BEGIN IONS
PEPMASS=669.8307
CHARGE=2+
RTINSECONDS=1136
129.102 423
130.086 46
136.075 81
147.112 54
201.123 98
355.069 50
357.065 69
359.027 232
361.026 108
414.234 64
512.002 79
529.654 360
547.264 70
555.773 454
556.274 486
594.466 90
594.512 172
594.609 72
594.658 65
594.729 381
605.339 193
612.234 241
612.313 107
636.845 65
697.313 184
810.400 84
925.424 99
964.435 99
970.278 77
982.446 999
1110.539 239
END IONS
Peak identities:
129.102  y(1)-H2O
130.086  y(1)-NH3
136.075  imm Y
147.112  y(1)
201.123  a(2)
414.234  b(4)
547.264  y(10)-NH3^2+
555.773  y(10)^2+
556.274  y(10)^2+ isotope
612.313  y(11)^2+
697.313  y(6)
810.400  y(7)
925.424  y(8)
964.435  y(9)-H2O
982.446  y(9)
1110.539  y(10)
Sequences that fit:
1. DIKGDLSGNYEK, near certain
Chemical formula: C57H91N15O22 | Bonds covered: 7 of 11 | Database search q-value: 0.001 | Observed mass: 1337.647 Da | Order not shown by the fragments: S7-E11

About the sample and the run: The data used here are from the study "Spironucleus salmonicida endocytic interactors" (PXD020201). Source organism: Spironucleus salmonicida. Experimental condition: extract: native anti-HA co-immunoprecipitation eluate. Peptides were produced with trypsin as the protease. Acquisition instrument: Orbitrap Fusion Lumos.